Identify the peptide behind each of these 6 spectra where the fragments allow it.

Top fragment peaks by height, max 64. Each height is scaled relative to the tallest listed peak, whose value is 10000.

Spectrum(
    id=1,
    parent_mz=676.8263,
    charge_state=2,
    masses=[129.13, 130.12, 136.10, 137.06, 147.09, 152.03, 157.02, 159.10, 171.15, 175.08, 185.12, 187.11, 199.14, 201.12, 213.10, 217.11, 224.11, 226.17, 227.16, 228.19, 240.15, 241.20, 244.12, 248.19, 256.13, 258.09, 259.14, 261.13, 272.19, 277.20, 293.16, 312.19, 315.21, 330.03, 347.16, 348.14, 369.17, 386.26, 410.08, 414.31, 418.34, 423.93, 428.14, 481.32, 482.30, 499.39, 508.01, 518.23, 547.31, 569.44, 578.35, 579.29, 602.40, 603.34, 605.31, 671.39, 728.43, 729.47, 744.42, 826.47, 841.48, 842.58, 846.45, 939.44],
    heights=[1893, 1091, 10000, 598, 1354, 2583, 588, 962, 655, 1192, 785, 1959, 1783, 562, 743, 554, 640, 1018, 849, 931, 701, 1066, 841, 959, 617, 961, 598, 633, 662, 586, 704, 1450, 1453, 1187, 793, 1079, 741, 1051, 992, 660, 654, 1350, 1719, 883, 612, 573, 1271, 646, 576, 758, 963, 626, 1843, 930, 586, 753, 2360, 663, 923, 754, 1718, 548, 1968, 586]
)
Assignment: GEAGVLGS[Phospho]PSAVTK [high]
Precursor error: -0.3 ppm; Protein: Unconventional myosin-IXa (Myo9a, Q8C170); Residues whose order the peaks leave open: G1-E2, G7-S8, P9-S10
Ions assigned: 147.09 = y(1) | 248.19 = y(2) | 347.16 = y(3) | 418.34 = y(4) | 602.40 = y(6) | 826.47 = y(8) | 939.44 = y(9) | 187.11 = b(2) | 258.09 = b(3) | 315.21 = b(4) | 414.31 = b(5) | 129.13 = y(1)-H2O | 671.39 = y(7)-H3PO4 | 728.43 = y(8)-H3PO4 | 841.48 = y(9)-H3PO4 | 240.15 = b(3)-H2O | 159.10 = a(2) | 386.26 = a(5) | 603.34 = y(6) M+1 | 729.47 = y(8)-H3PO4 M+1 | 842.58 = y(9)-H3PO4 M+1

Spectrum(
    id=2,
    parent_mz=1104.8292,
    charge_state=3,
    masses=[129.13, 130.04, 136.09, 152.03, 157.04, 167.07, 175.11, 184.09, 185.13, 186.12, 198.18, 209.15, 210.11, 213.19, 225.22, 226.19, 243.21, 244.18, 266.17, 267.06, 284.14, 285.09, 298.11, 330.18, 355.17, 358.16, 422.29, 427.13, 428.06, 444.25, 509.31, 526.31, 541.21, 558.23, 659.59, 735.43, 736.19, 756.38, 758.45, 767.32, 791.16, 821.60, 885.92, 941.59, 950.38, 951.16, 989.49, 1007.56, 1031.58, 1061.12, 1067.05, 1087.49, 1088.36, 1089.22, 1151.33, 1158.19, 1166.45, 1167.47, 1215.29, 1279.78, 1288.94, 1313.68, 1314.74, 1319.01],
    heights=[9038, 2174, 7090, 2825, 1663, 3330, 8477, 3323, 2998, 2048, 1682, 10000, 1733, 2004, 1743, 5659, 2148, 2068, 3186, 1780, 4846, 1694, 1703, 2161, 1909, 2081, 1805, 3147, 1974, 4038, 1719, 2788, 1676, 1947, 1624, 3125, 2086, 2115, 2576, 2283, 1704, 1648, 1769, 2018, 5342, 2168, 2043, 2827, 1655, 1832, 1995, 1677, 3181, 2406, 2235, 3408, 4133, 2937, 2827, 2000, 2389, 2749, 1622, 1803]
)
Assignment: no confident match

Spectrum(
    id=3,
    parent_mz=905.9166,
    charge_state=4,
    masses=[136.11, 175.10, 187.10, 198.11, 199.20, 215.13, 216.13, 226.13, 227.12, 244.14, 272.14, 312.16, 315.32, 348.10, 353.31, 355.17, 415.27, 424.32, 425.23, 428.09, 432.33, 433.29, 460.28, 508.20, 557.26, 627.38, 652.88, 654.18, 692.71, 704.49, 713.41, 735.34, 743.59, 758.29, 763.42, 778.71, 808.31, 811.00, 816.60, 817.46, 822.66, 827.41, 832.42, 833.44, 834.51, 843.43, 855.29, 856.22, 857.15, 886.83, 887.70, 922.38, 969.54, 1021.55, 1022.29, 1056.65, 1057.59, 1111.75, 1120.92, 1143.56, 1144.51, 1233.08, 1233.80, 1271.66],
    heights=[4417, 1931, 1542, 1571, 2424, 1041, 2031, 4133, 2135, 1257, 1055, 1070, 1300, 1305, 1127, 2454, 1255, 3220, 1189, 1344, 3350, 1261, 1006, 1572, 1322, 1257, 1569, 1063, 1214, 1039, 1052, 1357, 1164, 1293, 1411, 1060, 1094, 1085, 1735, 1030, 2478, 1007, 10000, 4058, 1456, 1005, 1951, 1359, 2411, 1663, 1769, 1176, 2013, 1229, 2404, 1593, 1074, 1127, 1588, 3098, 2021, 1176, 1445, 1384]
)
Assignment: not identified

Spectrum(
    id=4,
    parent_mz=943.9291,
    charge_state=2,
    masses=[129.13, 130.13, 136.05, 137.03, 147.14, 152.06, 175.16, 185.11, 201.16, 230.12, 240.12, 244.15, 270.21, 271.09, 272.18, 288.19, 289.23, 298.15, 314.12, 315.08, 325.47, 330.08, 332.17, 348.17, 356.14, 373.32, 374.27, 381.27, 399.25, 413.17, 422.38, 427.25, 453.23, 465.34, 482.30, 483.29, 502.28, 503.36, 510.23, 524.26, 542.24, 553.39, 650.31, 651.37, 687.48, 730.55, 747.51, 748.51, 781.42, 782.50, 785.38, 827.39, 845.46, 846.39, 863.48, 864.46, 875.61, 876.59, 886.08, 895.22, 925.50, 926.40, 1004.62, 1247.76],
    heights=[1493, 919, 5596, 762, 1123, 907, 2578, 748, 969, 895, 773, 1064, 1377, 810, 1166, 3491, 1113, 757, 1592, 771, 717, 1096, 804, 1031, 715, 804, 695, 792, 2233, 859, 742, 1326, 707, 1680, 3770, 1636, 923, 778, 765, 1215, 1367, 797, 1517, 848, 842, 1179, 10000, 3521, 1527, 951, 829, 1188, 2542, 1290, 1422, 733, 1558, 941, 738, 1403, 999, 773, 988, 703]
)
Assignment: [Acetyl]-S[Phospho]DSLDNEEKPPAPPLR [low]; else [Acetyl]-SDS[Phospho]LDNEEKPPAPPLR [low]
Positional isomers that this scan does not fully resolve.
Protein: Serine/threonine-protein kinase PAK 3 (Pak3, Q61036)
Ions assigned, taking the likeliest candidate: 175.16 = y(1) | 288.19 = y(2) | 482.30 = y(4) | 553.39 = y(5) | 650.31 = y(6) | 747.51 = y(7) | 875.61 = y(8) | 1004.62 = y(9) | 1247.76 = y(11) | 270.21 = y(2)-H2O | 465.34 = y(4)-NH3 | 314.12 = b(3)-H3PO4 | 427.25 = b(4)-H3PO4 | 542.24 = b(5)-H3PO4 | 785.38 = b(7)-H3PO4 | 895.22 = precursor-H3PO4²⁺ | 483.29 = y(4) M+1 | 651.37 = y(6) M+1 | 748.51 = y(7) M+1 | 876.59 = y(8) M+1

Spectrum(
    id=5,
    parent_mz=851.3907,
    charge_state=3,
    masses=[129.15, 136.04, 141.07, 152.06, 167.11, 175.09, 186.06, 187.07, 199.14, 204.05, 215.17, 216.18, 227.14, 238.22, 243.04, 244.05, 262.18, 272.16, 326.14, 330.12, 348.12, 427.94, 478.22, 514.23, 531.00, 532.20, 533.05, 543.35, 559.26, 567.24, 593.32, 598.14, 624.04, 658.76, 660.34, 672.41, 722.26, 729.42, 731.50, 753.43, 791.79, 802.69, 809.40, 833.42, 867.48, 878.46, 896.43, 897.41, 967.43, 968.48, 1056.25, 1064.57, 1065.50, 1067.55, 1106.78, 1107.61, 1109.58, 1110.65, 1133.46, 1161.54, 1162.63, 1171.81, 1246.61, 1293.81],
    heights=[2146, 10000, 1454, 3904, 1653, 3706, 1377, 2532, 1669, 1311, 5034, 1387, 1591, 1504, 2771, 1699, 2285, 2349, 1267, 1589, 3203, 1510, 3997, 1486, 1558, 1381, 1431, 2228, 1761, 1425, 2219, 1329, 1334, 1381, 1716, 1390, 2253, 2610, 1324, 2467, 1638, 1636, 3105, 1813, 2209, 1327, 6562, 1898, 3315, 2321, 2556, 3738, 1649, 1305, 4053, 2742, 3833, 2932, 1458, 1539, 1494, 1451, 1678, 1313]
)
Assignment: LETTQRPGPEVLS[Phospho]PASSEDSESR [high]
Precursor error: +2.5 ppm; Protein: Kinesin-like protein KIF1A (Kif1a, P33173); Residues whose order the peaks leave open: L1-E2, T3-R6, P7-E10, V11-S13, S17-E18, S20-E21
Ions assigned: 175.09 = y(1) | 262.18 = y(2) | 478.22 = y(4) | 593.32 = y(5) | 809.40 = y(7) | 896.43 = y(8) | 967.43 = y(9) | 1064.57 = y(10) | 243.04 = b(2) | 729.42 = b(6) | 1109.58 = b(10) | 1133.46 = y(11)-H3PO4 | 567.24 = y(11)-H3PO4²⁺ | 1246.61 = y(12)-H3PO4 | 624.04 = y(12)-H3PO4²⁺ | 1056.25 = y(20)-H3PO4²⁺ | 1106.78 = y(21)-H3PO4²⁺ | 326.14 = b(3)-H2O | 215.17 = a(2) | 722.26 = y(6) or y(13)²⁺ | 897.41 = y(8) M+1 | 968.48 = y(9) M+1 | 1065.50 = y(10) M+1 | 1110.65 = b(10) M+1

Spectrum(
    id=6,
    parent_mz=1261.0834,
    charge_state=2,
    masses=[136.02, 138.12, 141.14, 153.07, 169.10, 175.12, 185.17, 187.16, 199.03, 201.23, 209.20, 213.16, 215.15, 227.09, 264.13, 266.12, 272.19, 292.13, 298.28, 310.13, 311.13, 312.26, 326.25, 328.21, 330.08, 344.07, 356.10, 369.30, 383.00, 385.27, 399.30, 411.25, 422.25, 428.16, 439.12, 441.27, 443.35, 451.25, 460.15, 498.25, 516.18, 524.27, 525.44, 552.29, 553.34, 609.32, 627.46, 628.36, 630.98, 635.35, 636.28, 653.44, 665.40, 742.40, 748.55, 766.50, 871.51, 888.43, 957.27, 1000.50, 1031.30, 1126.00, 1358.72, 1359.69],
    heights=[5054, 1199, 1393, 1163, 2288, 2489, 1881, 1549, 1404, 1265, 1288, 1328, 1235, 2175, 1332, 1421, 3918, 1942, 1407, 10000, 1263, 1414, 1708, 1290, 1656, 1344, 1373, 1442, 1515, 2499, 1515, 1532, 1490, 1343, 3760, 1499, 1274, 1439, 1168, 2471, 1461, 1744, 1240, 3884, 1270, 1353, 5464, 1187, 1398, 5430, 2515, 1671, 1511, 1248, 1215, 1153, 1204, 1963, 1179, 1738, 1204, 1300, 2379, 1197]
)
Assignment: TPEELT[Phospho]ILGETQEEEDEILPR [medium]; else TPEELTILGET[Phospho]QEEEDEILPR [very low]; else T[Phospho]PEELTILGETQEEEDEILPR [very low]
Positional isomers that this scan does not fully resolve.
Protein: H(+)/Cl(-) exchange transporter 6 (Clcn6, O35454)
Ions assigned, taking the likeliest candidate: 175.12 = y(1) | 272.19 = y(2) | 385.27 = y(3) | 498.25 = y(4) | 627.46 = y(5) | 742.40 = y(6) | 871.51 = y(7) | 1000.50 = y(8) | 1358.72 = y(11) | 199.03 = b(2) | 328.21 = b(3) | 310.13 = b(3)-H2O | 439.12 = b(4)-H2O | 552.29 = b(5)-H2O | 653.44 = b(6)-H3PO4 | 766.50 = b(7)-H3PO4 | 553.34 = b(5)-H2O M+1 | 628.36 = y(5) M+1 | 1359.69 = y(11) M+1

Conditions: The sample comes from Mus musculus. Mass spectrometer used: Orbitrap Fusion Lumos. Expect fragment mass errors of up to 0.5 m/z.